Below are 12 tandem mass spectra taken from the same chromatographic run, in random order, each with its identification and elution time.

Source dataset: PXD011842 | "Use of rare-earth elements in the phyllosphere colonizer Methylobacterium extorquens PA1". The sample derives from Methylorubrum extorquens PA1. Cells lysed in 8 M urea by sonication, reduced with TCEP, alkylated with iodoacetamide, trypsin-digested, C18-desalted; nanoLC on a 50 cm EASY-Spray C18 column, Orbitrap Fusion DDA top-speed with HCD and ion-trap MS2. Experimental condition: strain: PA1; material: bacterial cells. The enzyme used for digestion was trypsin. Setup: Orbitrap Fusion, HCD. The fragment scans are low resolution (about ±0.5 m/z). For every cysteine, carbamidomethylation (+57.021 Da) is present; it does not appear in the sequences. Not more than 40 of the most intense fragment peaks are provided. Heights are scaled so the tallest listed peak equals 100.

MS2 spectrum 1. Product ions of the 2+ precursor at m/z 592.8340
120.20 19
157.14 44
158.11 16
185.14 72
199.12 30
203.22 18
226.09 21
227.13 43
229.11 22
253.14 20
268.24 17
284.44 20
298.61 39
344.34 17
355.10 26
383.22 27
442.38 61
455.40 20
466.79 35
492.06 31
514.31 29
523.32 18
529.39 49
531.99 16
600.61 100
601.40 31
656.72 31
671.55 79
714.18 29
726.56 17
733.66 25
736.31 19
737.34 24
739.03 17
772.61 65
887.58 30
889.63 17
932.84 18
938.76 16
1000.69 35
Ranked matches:
1. LALDTAASPLGR (secure)
Fragment matches:
442.38: y4
529.39: y5 +S
600.61: y6 +A
671.55: y7 +A
772.61: y8 +T
887.58: y9 +D
1000.69: y10 +L
185.14: b2 +LA
514.31: b5 +LDT
656.72: b7 +AA
157.14: a2 or y1-H2O
Recorded at 57.9 min

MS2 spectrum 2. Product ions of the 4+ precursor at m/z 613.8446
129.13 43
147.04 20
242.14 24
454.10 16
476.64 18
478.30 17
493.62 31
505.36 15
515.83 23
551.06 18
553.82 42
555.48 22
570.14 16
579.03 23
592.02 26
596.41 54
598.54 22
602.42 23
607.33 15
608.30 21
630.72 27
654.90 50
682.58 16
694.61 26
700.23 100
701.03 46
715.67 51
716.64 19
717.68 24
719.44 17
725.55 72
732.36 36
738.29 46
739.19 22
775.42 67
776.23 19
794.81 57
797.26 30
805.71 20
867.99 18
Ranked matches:
1. AGIIHAGVGKVSFDEQKLVENIK (secure)
Fragment matches:
147.04: y1 +K
602.42: y5
715.67: y6 +L
551.06: y9++ +EQK
608.30: y10++ +D
725.55: y12++ +SF
579.03: y15+++ +GKV
700.23: y19+++
794.81: y22+++ +GII
129.13: b2 +AG
242.14: b3 +I
719.44: b8
805.71: b16++
716.64: y6 isotope
Recorded at 58.5 min

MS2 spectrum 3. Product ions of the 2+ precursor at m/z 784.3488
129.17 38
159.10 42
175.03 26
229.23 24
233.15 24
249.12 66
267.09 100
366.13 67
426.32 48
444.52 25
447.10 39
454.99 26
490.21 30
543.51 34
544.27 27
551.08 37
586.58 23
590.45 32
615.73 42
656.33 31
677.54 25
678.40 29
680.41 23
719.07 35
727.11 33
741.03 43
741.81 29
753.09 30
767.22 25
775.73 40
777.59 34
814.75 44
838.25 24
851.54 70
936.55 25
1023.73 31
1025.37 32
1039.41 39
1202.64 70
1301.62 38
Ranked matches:
1. EHVYGMPYEEWK (secure)
Fragment matches:
851.54: y6
426.32: y6++
1039.41: y8 +GM
1202.64: y9 +Y
1301.62: y10 +V
267.09: b2 +EH
366.13: b3 +V
586.58: b5 +YG
129.17: y1-H2O
249.12: b2-H2O
775.73: precursor-H2O++
159.10: immonium W
Recorded at 53.6 min

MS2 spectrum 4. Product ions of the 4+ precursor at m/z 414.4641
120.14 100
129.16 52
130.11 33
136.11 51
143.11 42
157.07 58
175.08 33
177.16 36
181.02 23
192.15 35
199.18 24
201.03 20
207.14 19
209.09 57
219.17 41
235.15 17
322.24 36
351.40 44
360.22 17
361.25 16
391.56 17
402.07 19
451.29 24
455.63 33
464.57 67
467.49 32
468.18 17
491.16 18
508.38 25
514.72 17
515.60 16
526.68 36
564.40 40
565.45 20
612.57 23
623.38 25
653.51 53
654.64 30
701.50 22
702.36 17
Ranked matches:
1. AIAHAYTPEHLFER (secure)
Fragment matches:
175.08: y1 +R
451.29: y3 +FE
564.40: y4 +L
701.50: y5 +H
351.40: y5++
464.57: y7++ +PE
514.72: y8++ +T
467.49: y11+++ +HAY
491.16: y12+++ +A
157.07: a2 or y1-H2O
120.14: immonium F
136.11: immonium Y
Recorded at 43.4 min

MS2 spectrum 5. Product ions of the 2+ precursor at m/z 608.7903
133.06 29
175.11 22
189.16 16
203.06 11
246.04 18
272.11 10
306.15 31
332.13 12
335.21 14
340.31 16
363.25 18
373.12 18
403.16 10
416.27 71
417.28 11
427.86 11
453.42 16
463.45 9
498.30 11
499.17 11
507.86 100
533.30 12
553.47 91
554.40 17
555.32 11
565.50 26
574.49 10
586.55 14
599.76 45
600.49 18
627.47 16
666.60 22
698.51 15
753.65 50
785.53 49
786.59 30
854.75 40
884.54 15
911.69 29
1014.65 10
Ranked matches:
1. SDCTSIHGIAR (secure)
Fragment matches:
246.04: y2 +AR
416.27: y4 +GI
553.47: y5 +H
666.60: y6 +I
753.65: y7 +S
854.75: y8 +T
427.86: y8++
1014.65: y9 +C
507.86: y9++
565.50: y10++ +D
203.06: b2 +SD
363.25: b3 +C
533.30: b5-H2O
335.21: a3
175.11: y1 or a2
599.76: precursor-H2O++
417.28: y4 isotope
554.40: y5 isotope
Recorded at 21.7 min

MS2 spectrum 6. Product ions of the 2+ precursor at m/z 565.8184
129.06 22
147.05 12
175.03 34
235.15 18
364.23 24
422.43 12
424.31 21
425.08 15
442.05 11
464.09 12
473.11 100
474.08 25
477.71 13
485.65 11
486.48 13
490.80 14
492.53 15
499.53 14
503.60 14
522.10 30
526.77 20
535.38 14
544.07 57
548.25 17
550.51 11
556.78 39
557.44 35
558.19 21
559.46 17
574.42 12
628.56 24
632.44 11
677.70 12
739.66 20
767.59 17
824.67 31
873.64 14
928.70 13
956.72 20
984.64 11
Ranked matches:
1. TRQLEQSLR (secure)
Fragment matches:
175.03: y1 +R
503.60: y4 +QSL
632.44: y5 +E
873.64: y7 +QL
499.53: b4
628.56: b5 +E
956.72: b8 +QSL
486.48: y4-NH3
739.66: b6-NH3
556.78: precursor-H2O++
Recorded at 16.9 min

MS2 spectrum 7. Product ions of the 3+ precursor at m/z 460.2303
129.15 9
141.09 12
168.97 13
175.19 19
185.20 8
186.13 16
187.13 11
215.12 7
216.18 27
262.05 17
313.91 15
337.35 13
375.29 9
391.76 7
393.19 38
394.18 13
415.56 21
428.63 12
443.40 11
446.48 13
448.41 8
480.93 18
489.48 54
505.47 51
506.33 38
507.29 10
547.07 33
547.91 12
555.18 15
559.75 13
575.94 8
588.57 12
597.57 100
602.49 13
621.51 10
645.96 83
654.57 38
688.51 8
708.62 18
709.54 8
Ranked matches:
1. ANTDRISDLMSR (secure)
Fragment matches:
175.19: y1 +R
262.05: y2 +S
393.19: y3 +M
506.33: y4 +L
489.48: y8++
547.07: y9++ +D
597.57: y10++ +T
654.57: y11++ +N
186.13: b2 +AN
394.18: y3 isotope
507.29: y4 isotope
Recorded at 41.5 min

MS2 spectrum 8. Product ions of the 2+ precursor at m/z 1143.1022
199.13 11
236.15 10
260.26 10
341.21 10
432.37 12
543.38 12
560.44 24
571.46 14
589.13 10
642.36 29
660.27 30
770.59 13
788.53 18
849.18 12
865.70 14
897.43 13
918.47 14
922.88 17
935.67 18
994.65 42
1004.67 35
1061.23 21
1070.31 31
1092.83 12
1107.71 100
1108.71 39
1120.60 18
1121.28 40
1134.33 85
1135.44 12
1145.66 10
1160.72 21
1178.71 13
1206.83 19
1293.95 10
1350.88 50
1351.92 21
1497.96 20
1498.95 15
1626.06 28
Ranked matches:
1. TPVGSFAGAFGSVPAHELGATAIK (secure)
Fragment matches:
260.26: y2 +IK
432.37: y4 +TA
560.44: y6 +GA
1107.71: y11
1206.83: y12 +V
1293.95: y13 +S
1350.88: y14 +G
1497.96: y15 +F
1626.06: y17 +GA
849.18: y18++ +A
922.88: y19++ +F
994.65: y21++ +GS
1092.83: y23++ +PV
199.13: b2 +TP
660.27: b7
788.53: b9 +GA
935.67: b10 +F
1178.71: b13 +GSV
1070.31: b23++
543.38: y6-NH3
571.46: b6-H2O
642.36: b7-H2O
770.59: b9-H2O
1160.72: b13-H2O
1004.67: b22-H2O++
1134.33: precursor-H2O++
1108.71: y11 isotope
1351.92: y14 isotope
1498.95: y15 isotope
Recorded at 73.9 min

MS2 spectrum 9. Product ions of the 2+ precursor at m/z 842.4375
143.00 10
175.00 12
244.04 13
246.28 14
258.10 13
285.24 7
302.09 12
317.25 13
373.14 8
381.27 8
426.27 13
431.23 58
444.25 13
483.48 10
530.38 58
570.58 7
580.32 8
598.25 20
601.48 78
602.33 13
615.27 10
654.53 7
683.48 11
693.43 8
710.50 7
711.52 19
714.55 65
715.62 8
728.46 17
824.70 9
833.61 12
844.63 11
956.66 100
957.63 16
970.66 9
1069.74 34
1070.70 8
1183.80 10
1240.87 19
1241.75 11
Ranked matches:
1. AADGEGNLLELAVNAAR (secure)
Fragment matches:
246.28: y2 +AR
317.25: y3 +A
431.23: y4 +N
530.38: y5 +V
601.48: y6 +A
714.55: y7 +L
956.66: y9 +LE
1069.74: y10 +L
1183.80: y11 +N
1240.87: y12 +G
258.10: b3 +AAD
444.25: b5 +GE
615.27: b7 +GN
728.46: b8 +L
970.66: b10 +LE
426.27: b5-H2O
598.25: b7-NH3
710.50: b8-H2O
833.61: precursor-H2O++
602.33: y6 isotope
715.62: y7 isotope
957.63: y9 isotope
1070.70: y10 isotope
1241.75: y12 isotope
Recorded at 86.8 min

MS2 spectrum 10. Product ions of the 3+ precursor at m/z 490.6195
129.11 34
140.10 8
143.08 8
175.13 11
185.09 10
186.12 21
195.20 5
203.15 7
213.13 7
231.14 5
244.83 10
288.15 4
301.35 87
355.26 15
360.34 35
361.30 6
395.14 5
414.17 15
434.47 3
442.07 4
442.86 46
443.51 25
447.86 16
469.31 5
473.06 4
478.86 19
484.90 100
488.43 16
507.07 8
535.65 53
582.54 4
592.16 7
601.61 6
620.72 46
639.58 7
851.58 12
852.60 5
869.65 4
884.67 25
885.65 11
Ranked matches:
1. ETGIGKPADLKGKR (secure)
Fragment matches:
175.13: y1 +R
360.34: y3 +GK
488.43: y4 +K
244.83: y4++
601.61: y5 +L
301.35: y5++
884.67: y8 +PAD
442.86: y8++
507.07: y9++ +K
535.65: y10++ +G
592.16: y11++ +I
395.14: y11+++
620.72: y12++ +G
414.17: y12+++
447.86: y13+++ +T
231.14: b2 +ET
288.15: b3 +G
869.65: b9
213.13: b2-H2O
851.58: b9-H2O
639.58: b13-H2O++
203.15: a2
484.90: precursor-H2O+++
361.30: y3 isotope
852.60: b9-H2O isotope
885.65: y8 isotope
Recorded at 12.3 min

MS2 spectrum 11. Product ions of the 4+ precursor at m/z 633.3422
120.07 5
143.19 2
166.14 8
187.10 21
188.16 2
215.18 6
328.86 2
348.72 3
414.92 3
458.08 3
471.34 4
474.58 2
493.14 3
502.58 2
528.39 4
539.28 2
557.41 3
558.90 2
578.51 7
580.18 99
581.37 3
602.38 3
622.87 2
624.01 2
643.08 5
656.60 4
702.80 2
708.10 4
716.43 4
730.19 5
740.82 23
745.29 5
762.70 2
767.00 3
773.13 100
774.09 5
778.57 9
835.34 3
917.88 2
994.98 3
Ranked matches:
1. TIPGGDRTMLGFETLTLAPIDRR (secure)
Fragment matches:
166.14: y2++ +RR
328.86: y5++ +PID
471.34: y8++ +TLA
643.08: y11++ +ETL
716.43: y12++ +F
740.82: y20+++
773.13: y21+++ +P
215.18: b2 +TI
187.10: a2
120.07: immonium F
Recorded at 79.8 min

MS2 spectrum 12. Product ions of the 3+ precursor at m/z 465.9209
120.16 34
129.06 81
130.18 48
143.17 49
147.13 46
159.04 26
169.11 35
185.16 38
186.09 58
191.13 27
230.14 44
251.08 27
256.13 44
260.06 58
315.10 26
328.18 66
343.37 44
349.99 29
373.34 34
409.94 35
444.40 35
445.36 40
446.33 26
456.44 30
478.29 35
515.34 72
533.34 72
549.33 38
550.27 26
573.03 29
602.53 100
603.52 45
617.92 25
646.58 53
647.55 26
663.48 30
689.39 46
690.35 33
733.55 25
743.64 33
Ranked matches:
1. KAMFANMSAALIK (secure)
Fragment matches:
147.13: y1 +K
373.34: y3 +LI
444.40: y4 +A
515.34: y5 +A
602.53: y6 +S
733.55: y7 +M
533.34: y10++ +FAN
478.29: b4
549.33: b5 +A
120.16: immonium F
603.52: y6 isotope
Recorded at 57.2 min